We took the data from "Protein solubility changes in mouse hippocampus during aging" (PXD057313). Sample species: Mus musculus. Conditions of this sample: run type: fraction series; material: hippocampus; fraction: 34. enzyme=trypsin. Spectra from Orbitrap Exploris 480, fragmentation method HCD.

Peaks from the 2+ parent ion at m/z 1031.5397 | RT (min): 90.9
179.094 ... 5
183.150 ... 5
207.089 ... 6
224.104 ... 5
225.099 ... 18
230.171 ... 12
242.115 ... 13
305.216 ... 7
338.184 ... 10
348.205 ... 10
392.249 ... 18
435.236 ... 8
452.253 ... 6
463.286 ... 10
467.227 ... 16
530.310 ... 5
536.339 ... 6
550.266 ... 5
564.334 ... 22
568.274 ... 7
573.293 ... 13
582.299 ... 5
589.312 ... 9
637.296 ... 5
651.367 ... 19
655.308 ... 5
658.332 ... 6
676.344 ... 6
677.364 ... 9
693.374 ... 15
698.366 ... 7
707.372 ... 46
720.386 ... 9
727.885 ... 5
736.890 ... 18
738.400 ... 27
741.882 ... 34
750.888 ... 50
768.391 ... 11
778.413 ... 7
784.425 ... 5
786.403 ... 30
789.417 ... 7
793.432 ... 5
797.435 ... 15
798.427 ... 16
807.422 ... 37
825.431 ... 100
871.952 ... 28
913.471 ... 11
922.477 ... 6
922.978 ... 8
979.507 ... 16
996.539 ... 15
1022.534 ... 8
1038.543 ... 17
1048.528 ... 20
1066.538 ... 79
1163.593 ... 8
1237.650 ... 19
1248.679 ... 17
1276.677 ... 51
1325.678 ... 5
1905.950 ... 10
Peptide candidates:
* [+304.2071]-SATSSSPGSPIHSLETSL: 50%
* [+304.2071]-SATSSSPGSPLHSLETSL: 50%
Leucine and isoleucine cannot be told apart here.
Precursor neutral mass: 2061.065 Da
Fragment assignments, taking the likeliest candidate: 786.403 (y7) | 996.539 (y9) | 1237.650 (y12) | 392.249 (b1) | 463.286 (b2) | 564.334 (b3) | 651.367 (b4) | 738.400 (b5) | 825.431 (b6) | 922.477 (b7) | 979.507 (b8) | 1066.538 (b9) | 1163.593 (b10) | 1276.677 (b11) | 707.372 (b12++) | 750.888 (b13++) | 871.952 (b15++) | 768.391 (y7-H2O) | 720.386 (b5-H2O) | 1048.528 (b9-H2O) | 698.366 (b12-H2O++) | 741.882 (b13-H2O++) | 798.427 (b14-H2O++) | 913.471 (b16-H2O++) | 536.339 (a3) | 797.435 (a6) | 1038.543 (a9) | 1248.679 (a11) | 1022.534 (p-H2O++) | 207.089 (internal HS-H2O) | 224.104 (internal SPG-H2O) | 225.099 (internal HS) | 242.115 (internal SPG) | 338.184 (internal IHS) | 348.205 (internal PIH) | 435.236 (internal SPIH) | 452.253 (internal PGSPI) | 467.227 (internal HSLE) | 589.312 (internal PGSPIH) | 677.364 (internal PIHSLE) | 305.216 (cleaved tag)